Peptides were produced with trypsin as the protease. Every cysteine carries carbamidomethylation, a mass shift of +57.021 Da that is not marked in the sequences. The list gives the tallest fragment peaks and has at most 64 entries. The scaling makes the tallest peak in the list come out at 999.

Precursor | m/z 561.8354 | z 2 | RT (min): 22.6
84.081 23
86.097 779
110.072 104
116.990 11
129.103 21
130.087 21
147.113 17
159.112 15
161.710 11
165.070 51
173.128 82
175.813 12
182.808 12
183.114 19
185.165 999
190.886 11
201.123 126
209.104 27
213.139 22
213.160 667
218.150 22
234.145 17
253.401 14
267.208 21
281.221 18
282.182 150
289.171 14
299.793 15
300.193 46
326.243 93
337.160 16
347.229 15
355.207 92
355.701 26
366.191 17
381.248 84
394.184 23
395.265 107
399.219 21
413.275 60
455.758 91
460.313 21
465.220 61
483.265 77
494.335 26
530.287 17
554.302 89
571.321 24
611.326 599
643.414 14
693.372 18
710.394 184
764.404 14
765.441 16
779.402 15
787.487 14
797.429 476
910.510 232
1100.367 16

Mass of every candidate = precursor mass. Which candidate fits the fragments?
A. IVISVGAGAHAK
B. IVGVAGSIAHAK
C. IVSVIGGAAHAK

Chosen: A (IVISVGAGAHAK).

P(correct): 99%
Matched peaks: immonium K-NH3 at 84.081, immonium L/I at 86.097, immonium H at 110.072, y1-H2O at 129.103, y1-NH3 at 130.087, y1 at 147.113, a2 at 185.165, y2-NH3 at 201.123, int. AH at 209.104, b2 at 213.160, y2 at 218.150, int. VIS-H2O at 282.182, int. VIS at 300.193, b3 at 326.243, int. AGAH at 337.160, y3 at 355.207, y8^2 at 355.701, b4-H2O at 395.265, y9^2 at 399.219, b4 at 413.275, y10^2 at 455.758, y5 at 483.265, b5-H2O at 494.335, y6 at 554.302, y7 at 611.326, y8-NH3 at 693.372, y8 at 710.394, y9 at 797.429, y10 at 910.510